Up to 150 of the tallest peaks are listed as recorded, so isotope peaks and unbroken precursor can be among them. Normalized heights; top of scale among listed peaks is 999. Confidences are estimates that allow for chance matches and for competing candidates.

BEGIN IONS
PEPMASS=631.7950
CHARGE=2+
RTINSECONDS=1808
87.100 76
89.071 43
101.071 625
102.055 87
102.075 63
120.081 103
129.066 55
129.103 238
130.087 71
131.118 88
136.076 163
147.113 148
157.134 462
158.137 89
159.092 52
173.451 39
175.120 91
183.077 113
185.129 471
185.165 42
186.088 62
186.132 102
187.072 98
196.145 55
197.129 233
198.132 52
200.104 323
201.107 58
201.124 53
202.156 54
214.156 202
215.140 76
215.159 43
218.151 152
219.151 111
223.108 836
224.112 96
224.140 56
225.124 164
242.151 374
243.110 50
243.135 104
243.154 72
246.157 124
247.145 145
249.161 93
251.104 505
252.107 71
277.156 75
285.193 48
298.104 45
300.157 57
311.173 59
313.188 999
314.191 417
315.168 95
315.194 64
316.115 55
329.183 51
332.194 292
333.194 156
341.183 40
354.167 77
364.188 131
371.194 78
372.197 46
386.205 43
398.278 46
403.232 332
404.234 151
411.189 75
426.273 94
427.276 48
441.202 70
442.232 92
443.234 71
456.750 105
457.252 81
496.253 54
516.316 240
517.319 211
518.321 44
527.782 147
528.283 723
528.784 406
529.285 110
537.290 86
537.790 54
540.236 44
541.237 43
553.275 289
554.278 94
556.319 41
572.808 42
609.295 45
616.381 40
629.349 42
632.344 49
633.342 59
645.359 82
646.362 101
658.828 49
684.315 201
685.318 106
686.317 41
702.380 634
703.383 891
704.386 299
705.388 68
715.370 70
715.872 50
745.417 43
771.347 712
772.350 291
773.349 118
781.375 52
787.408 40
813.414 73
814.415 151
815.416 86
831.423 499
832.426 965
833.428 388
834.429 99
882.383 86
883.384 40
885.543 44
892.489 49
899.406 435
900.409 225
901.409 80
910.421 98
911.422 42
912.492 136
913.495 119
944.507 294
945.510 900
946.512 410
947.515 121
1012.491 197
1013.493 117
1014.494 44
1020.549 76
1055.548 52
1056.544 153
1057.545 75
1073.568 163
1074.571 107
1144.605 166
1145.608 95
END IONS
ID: SYLQSMGYSAR, almost certain
PTMs: none; Bond coverage: 8 of 10; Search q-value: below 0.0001
Fragment annotation: {"101.071": "immonium Q", "102.075": "immonium Q M+1", "136.076": "immonium Y", "175.120": "y1", "223.108": "a2", "224.112": "a2 M+1", "246.157": "y2", "251.104": "b2", "252.107": "b2 M+1", "311.173": "int LQS-H2O", "329.183": "int LQS", "364.188": "b3", "441.202": "y8-H2O(2+)", "496.253": "y4", "553.275": "y5", "554.278": "y5 M+1", "684.315": "y6", "685.318": "y6 M+1", "686.317": "y6 M+2", "771.347": "y7", "772.350": "y7 M+1", "773.349": "y7 M+2", "882.383": "y8-NH3", "883.384": "y8-NH3 M+1", "899.406": "y8", "900.409": "y8 M+1", "901.409": "y8 M+2", "1012.491": "y9", "1013.493": "y9 M+1", "1014.494": "y9 M+2"}

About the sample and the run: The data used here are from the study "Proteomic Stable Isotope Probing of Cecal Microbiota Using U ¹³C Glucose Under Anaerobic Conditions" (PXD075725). The proteins were cleaved with trypsin. Peptides were fragmented with HCD and the spectra were recorded on Orbitrap Fusion Lumos.